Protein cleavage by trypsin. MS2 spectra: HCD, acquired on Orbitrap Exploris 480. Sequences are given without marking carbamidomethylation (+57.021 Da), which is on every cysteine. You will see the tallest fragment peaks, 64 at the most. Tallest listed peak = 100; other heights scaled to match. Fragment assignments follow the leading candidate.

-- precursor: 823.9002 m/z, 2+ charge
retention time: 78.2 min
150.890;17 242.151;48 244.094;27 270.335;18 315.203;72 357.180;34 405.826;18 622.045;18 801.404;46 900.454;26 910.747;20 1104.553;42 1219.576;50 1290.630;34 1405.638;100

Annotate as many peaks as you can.
y3 +PAK 315.203; y7 801.404; y8 +V 900.454; y10 +GF 1104.553; y11 +D 1219.576; y12 +A 1290.630; y13 +D 1405.638; b2 +IQ 242.151; b3 +D 357.180; int. QD 244.094

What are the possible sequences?
1. IQDADGFVLDEEPAK 0.99

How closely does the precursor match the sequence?
Calculation gives m/z 823.8990, hence an error of +1.4 ppm.

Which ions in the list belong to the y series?
y3, y7, y8, y10, y11, y12 and y13.